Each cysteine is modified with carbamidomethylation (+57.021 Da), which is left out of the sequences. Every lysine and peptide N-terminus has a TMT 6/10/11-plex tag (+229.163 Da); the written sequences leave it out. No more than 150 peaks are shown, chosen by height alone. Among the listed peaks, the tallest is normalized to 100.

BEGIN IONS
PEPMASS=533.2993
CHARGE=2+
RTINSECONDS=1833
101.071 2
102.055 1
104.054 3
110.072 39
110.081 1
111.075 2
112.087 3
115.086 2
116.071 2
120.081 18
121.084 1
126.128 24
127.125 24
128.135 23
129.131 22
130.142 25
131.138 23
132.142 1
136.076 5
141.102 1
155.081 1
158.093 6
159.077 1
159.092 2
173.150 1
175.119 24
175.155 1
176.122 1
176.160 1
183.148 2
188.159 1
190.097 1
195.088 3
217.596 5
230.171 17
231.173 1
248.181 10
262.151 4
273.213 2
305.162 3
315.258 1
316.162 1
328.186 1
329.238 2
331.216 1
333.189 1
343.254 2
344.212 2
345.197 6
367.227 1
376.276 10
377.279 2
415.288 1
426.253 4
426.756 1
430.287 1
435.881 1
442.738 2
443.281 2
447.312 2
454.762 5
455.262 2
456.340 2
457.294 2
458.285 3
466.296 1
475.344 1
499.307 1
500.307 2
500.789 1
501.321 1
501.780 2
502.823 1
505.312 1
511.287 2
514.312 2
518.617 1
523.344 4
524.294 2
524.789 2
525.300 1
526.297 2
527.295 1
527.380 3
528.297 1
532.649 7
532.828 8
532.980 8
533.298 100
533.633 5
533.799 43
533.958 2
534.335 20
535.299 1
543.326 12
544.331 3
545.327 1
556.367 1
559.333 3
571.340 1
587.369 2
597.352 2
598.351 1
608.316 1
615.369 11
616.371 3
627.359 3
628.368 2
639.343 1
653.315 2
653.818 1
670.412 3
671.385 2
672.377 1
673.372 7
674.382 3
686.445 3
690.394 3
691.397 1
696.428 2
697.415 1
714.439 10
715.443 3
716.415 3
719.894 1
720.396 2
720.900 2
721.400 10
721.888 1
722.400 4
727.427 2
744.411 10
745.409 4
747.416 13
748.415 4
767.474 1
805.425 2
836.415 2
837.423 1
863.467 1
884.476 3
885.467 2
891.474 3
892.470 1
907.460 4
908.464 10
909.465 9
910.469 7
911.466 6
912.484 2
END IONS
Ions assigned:
y1+ +R: 175.119
y5+: 608.316
y6+ +I: 721.400
b1+ +D: 345.197
b2+ +I: 458.285
b3+ +T: 559.333
b4+ +N: 673.372
b5+ +A: 744.411
b6+ +F: 891.474
y1-NH3+: 158.093
y2-NH3+: 305.162
a2+: 430.287
a5+: 716.415
parent-H2O++: 524.294
parent-NH3++: 524.789
parent++: 533.298
Imm-R-NH3: 112.087
Imm-F: 120.081
intact tag: 230.171
tag reporter: 126.128
tag reporter: 127.125
tag reporter: 128.135
tag reporter: 129.131
tag reporter: 130.142
tag reporter: 131.138
Imm-F iso1: 121.084
tag reporter iso1: 132.142
y1+ iso1: 176.122
intact tag iso1: 231.173
parent++ iso1: 533.799
b4+ iso1: 674.382
y6+ iso1: 722.400
b5+ iso1: 745.409
b6+ iso1: 892.470
Peptide matches:
1) DITNAFR | 0.98
Mods: only the fixed ones
Molecular formula: C44[13C]4H77N12[15N]O14
Calculated mass: 1064.5817 Da
Precursor error: +2.2 ppm
Bonds covered: 6 of 6
Protein: Protein prenyltransferase alpha subunit repeat containing 1, isoform CRA_b (Ptar1, A6I0N9)
Order not shown by the fragments: none

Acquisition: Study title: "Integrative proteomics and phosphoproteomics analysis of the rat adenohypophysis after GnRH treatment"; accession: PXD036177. The sample was sourced from Rattus norvegicus. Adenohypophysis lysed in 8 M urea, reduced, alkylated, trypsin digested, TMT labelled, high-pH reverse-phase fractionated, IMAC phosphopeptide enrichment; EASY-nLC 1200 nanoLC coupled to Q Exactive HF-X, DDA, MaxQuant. Sample details: material: adenohypophysis; multiplexed conditions: negative control and GnRH (gonadorelin) treated. Proteins were cut into peptides with trypsin. Fragmentation was done with HCD.